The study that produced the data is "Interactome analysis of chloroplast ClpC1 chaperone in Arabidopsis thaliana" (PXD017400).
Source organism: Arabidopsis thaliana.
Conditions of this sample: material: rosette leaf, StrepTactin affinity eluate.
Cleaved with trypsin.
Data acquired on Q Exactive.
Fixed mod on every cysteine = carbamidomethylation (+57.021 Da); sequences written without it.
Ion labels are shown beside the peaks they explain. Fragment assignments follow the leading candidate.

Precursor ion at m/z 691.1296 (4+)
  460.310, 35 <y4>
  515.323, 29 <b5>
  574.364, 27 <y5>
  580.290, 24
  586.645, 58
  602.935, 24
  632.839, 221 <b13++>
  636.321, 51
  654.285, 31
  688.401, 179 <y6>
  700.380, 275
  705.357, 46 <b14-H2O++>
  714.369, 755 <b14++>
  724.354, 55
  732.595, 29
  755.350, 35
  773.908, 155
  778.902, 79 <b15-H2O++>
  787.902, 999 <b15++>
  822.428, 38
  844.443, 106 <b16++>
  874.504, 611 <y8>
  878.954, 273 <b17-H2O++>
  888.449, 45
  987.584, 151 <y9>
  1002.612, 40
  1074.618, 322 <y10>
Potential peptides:
  KSLSVKPHADGSGYFISLSVNNSILK [probable, 90%]
Residues the ladder does not order: K1-V5, K6-G13, S19-V20, S23-K26